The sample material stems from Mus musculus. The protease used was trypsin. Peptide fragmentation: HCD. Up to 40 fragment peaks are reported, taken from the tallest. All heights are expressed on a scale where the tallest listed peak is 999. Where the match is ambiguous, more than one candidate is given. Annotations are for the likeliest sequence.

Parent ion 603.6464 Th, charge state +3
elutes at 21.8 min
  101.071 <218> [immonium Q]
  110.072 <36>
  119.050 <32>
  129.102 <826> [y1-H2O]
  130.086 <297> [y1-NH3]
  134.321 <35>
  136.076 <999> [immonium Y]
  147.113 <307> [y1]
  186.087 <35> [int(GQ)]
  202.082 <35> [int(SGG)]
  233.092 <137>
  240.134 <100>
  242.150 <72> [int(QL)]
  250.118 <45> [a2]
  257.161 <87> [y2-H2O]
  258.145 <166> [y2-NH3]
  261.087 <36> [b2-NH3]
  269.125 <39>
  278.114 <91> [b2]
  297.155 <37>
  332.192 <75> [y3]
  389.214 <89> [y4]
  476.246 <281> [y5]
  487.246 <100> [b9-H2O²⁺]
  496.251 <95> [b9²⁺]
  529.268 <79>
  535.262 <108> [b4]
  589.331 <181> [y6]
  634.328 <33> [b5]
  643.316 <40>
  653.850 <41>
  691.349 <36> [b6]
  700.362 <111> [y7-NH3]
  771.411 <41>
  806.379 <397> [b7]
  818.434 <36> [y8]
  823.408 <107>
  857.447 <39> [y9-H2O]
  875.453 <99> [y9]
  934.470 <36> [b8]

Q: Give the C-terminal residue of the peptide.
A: Lysine, i.e. K.

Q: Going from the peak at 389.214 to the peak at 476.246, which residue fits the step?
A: The gap is 87.032, which matches serine (S), residue mass 87.032.

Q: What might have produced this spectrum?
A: YNTRVGDKGTQLSGGQK (0.99)

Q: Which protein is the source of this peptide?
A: Phosphatidylcholine translocator ABCB4 (Abcb4, P21440), residues 1161 to 1177; the same sequence is also encoded elsewhere (other genes: 2).

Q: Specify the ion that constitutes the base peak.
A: The ion at m/z 136.076 is immonium Y, corresponding to the immonium ion of tyrosine.